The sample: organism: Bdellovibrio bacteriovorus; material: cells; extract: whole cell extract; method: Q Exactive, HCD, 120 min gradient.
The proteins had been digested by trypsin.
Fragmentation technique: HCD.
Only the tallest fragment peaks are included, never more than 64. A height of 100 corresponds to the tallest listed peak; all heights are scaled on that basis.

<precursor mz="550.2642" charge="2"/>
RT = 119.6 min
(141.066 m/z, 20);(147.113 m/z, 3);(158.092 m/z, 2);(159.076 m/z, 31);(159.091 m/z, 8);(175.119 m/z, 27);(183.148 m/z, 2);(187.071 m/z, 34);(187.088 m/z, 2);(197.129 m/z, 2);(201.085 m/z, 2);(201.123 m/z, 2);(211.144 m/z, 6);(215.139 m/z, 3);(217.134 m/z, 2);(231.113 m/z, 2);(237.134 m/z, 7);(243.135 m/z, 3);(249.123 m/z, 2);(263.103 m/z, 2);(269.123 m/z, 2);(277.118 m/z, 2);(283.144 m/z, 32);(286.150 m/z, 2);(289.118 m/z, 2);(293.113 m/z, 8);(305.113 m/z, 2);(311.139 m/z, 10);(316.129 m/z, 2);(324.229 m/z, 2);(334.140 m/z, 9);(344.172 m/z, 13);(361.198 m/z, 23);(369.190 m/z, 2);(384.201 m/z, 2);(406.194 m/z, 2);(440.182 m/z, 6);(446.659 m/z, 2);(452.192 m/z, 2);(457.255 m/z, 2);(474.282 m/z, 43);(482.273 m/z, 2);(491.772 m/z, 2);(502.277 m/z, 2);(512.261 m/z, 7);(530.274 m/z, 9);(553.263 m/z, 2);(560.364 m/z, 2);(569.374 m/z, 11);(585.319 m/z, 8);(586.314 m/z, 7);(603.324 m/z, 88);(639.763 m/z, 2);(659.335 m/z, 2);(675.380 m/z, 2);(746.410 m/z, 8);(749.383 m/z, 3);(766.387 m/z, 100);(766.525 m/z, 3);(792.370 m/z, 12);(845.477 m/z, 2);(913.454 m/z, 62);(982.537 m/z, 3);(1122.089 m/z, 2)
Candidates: {"GEFYELWR": "99%"}
Elemental formula: C53H70N12O14
Error: +0.4 ppm
Bonds covered: 6 of 7
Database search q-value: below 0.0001
From protein: HD-GYP domain-containing protein (Bd1762, Q6MM79)
Protein positions: 283-290
Species: Bdellovibrio bacteriovorus
Order not fixed by the main ion series: G1-E2
Annotation: 766.387 is y5, 603.324 is y4, 913.454 is y6, 474.282 is y3, 187.071 is b2, 283.144 is internal-FY-28, 159.076 is a2, 175.119 is y1, 361.198 is y2, 344.172 is y2-17, 311.139 is internal-FY, 334.140 is b3, 585.319 is y4-18, 293.113 is internal-YE, 159.091 is W immonium, 440.182 is internal-EFY, 215.139 is internal-EL-28, 243.135 is internal-EL, 457.255 is y3-17, 406.194 is internal-YEL, 277.118 is internal-EF, 553.263 is internal-FYEL, 158.092 is y1-17, 249.123 is internal-EF-28, 316.129 is b3-18